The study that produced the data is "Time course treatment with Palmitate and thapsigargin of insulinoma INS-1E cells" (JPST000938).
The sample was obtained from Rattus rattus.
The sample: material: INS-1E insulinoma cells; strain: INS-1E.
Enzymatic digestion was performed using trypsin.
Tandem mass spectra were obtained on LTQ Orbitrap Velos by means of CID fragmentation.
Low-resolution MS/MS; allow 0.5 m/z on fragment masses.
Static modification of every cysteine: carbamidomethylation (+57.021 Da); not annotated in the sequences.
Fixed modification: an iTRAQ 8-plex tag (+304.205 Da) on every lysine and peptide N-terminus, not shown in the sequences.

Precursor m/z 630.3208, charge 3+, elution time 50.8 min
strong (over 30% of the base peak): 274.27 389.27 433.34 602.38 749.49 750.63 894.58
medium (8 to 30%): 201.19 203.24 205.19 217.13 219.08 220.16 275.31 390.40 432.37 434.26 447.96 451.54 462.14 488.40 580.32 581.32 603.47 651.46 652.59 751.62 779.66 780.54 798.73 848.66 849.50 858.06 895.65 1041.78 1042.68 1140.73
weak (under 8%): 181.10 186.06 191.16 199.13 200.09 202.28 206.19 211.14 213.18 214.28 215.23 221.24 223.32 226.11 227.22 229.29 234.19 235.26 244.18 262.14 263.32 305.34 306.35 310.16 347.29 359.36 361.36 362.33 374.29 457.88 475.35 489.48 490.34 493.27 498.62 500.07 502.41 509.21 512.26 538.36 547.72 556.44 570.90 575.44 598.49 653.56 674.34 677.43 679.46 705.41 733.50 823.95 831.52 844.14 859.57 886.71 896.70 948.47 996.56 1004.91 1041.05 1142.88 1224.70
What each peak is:
y3 389.27
y2 274.27
y6 749.49
b1 433.34
y5 602.38
y6 isotope 750.63
b5 894.58
y3 isotope 390.40
b3 651.46
y5 isotope 603.47
y4 488.40
b2 580.32
b12++ 858.06
b5 isotope 895.65
b1 isotope 434.26
b7 1140.73
b5++ 447.96
b4 779.66
y4 isotope 489.48
b7++ 570.90
Assignment: QFAQDFVM[+15.9949]NVDVR (high)
PTMs: oxidation on M8; Precursor mass error: -2.7 ppm; Intensity explained: 54%; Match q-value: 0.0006; Order taken from the database: F6-V7